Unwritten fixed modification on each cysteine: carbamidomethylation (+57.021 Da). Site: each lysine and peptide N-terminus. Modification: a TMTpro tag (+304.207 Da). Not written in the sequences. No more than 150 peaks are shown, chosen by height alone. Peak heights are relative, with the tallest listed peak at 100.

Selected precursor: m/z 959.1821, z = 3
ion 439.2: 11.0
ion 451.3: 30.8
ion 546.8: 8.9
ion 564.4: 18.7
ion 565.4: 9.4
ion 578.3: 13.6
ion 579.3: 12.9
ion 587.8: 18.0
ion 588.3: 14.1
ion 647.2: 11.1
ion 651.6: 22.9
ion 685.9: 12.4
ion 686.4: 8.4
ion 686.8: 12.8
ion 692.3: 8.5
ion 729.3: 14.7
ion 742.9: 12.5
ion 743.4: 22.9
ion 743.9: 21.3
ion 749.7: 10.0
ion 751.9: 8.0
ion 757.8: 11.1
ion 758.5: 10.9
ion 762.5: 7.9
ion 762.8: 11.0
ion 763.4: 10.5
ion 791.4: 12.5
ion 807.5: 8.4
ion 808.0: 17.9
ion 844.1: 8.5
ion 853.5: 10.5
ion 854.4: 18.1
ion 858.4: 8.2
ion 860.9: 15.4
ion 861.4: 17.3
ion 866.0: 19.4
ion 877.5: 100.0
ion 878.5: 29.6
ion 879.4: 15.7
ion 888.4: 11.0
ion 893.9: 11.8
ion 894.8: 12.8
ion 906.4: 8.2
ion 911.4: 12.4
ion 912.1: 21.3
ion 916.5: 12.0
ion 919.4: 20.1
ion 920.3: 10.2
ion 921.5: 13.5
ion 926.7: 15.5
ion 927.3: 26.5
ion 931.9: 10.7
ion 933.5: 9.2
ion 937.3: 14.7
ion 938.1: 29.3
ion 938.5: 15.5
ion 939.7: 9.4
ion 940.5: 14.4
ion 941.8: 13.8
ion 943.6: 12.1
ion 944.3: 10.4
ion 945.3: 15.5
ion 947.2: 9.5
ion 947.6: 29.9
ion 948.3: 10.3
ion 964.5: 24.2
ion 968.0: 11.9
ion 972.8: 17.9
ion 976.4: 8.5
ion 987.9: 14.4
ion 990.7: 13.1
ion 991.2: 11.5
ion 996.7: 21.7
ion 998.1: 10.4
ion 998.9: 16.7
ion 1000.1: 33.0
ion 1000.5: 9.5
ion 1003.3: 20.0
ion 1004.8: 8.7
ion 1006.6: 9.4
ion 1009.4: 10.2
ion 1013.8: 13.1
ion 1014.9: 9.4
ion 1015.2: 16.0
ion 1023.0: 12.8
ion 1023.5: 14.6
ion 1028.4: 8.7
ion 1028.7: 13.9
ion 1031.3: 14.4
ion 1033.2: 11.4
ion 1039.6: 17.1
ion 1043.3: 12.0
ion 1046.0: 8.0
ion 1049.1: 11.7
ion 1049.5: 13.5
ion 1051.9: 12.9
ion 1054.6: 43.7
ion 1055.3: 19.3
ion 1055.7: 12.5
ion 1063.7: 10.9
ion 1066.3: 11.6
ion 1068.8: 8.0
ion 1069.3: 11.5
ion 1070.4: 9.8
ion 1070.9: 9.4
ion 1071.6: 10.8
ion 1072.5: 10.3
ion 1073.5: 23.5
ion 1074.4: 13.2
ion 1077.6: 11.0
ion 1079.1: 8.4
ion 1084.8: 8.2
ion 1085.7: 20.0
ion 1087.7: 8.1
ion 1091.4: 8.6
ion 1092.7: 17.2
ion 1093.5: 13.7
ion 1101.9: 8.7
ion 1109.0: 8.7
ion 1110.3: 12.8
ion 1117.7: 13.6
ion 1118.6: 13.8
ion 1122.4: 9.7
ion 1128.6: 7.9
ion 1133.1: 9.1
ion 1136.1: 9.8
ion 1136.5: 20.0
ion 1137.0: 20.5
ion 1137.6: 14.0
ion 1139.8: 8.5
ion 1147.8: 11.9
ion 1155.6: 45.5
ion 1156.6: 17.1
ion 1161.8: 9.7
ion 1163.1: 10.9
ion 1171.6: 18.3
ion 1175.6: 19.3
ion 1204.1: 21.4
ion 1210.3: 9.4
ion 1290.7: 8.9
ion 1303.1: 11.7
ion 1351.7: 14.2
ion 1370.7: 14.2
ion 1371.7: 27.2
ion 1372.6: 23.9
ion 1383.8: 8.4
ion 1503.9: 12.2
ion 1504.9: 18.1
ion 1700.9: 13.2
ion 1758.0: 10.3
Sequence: CYLITVTPVYADGPGSPESIK [99%]
Modifications: only the fixed ones | Formula: C118[13C]14H209N25[15N]4O39S | Share of listed intensity explained: 22% | Bonds covered: 11 of 20 | Measured neutral mass: 2874.524 Da | Order taken from the database: C1-I4, T5-V6, P8-V9, Y10-A11, P14-G15, P17-S19
Labelled peaks: y1+ 451.3 | y2+ 564.4 | y4-H2O+ 762.5 | b4+ 854.4 | y14++ 860.9 | y5+ 877.5 | y5+ isotope 878.5 | y15++ 911.4 | y6-NH3+ or b15-H2O++ 947.6 | y6+ 964.5 | b16++ 1000.1 | b6+ 1054.6 | y8+ 1118.6 | b7+ 1155.6 | y9+ 1175.6 | y10+ 1290.7 | b9+ 1351.7 | b12+ 1700.9 | b13+ 1758.0

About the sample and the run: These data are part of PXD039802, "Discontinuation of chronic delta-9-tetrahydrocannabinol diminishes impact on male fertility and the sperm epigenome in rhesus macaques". The sample originates from Macaca mulatta. Adult male rhesus macaques consumed daily THC edibles with stepwise dose increases, then stopped THC; each animal served as its own control. Seminal fluid was sampled before THC, at moderate and heavy THC doses, and after discontinuation, and compared by TMT quantitative proteomics. Sample details: run type: fraction series; material: seminal fluid; mixed conditions: pre-THC, moderate THC, heavy THC and post-discontinuation samples plus pooled reference. Peptides were produced with trypsin as the protease. The instrument in this experiment was Orbitrap Fusion. Fragment m/z values are accurate only to about 0.5.